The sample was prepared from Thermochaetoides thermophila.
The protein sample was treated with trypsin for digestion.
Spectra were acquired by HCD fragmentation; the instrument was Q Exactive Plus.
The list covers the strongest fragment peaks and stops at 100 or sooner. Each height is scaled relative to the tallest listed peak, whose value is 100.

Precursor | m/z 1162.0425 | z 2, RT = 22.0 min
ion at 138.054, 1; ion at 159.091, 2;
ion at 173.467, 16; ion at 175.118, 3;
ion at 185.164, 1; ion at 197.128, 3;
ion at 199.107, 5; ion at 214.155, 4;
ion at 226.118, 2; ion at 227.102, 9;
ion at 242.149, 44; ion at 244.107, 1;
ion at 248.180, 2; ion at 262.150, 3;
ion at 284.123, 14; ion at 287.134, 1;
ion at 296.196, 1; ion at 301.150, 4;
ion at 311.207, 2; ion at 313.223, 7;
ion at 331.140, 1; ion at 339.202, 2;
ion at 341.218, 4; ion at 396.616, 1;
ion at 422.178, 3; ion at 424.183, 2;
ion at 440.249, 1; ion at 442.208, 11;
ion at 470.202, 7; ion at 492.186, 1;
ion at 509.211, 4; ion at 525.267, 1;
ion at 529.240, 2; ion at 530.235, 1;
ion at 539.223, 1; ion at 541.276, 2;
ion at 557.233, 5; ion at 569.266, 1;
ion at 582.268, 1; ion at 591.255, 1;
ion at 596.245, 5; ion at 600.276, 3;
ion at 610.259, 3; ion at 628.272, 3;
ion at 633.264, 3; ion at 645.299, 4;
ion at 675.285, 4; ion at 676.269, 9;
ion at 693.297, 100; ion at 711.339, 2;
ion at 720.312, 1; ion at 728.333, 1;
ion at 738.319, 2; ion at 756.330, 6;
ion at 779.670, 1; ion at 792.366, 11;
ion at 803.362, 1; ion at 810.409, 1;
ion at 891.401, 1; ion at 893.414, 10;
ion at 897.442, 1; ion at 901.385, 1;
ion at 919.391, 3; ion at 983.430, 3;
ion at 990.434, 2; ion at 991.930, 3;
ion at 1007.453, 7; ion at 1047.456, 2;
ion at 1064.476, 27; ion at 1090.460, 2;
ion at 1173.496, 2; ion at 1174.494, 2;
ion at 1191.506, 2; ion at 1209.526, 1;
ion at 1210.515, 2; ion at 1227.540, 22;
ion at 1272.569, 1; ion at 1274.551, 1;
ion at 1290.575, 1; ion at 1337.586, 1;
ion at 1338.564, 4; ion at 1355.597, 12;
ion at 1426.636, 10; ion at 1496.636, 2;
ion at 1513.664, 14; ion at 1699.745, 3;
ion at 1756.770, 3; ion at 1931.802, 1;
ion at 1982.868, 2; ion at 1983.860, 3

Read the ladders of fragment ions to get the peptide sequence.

With a charge of 2+, the precursor at m/z 1162.0425 amounts to 2322.070 Da as a neutral molecule.

y series | from C-terminus | start H2O + H+ (19.018):
y1 175.118: +156.100 = R
y2 262.150: +87.032 = S
y3 422.178: +160.028 = C(+57.02)
y4 509.211: +87.033 = S
y5 596.245: +87.034 = S
y6 693.297: +97.052 = P
y7 792.366: +99.069 = V
y8 893.414: +101.048 = T
y9 1007.453: +114.039 = N
y10 1064.476: +57.023 = G
y11 1227.540: +163.064 = Y
y12 1355.597: +128.057 = Q
y13 1426.636: +71.039 = A
y14 1513.664: +87.028 = S
y15 1699.745: +186.081 = W
y16 1756.770: +57.025 = G
y18 1982.868: +226.098 = possibly E + P
From the end of the y ladder to the whole peptide (MH+): 340.21 = a gap, left open

b ions read from the N-terminal end; the starting point is a proton (1.007):
b 242.149: +241.142 = possibly L/I + Q
b 341.218: +99.069 = V
b 810.409: +469.191 = a gap, left open
b 897.442: +87.033 = S

These singly charged ions give only part of the sequence: [241.142]V[226.098]GWSAQYGNTVPSSC(cam)SR.

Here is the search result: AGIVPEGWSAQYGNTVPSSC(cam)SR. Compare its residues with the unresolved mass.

- AGI: calculated 241.143, observed 241.142
- PE: calculated 226.095, observed 226.098
Total: 2322.070 Da calculated, 2322.070 Da from the precursor.

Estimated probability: 99%
Peaks accounted for:
159.09	imm. W
175.12	y1
197.13	int VP
199.11	int PE-CO
214.16	a3
227.10	int PE
242.15	b3
244.11	int GW
262.15	y2
284.12	int PEG
287.13	int SAQ
313.22	a4
331.14	int GWS
341.22	b4
422.18	y3
470.20	int PEGW
492.19	y4-NH3
509.21	y4
557.23	int PEGWS
596.25	y5
628.27	int PEGWSA
675.29	y6-H2O
676.27	y6-NH3
693.30	y6
792.37	y7
810.41	b8
893.41	y8
897.44	b9
983.43	y18-NH3^2
990.43	y9-NH3
991.93	y18^2
1007.45	y9
1047.46	y10-NH3
1064.48	y10
1209.53	y11-H2O
1210.52	y11-NH3
1227.54	y11
1337.59	y12-H2O
1338.56	y12-NH3
1355.60	y12
1426.64	y13
1496.64	y14-NH3
1513.66	y14
1699.75	y15
1756.77	y16
1982.87	y18
1983.86	y18+i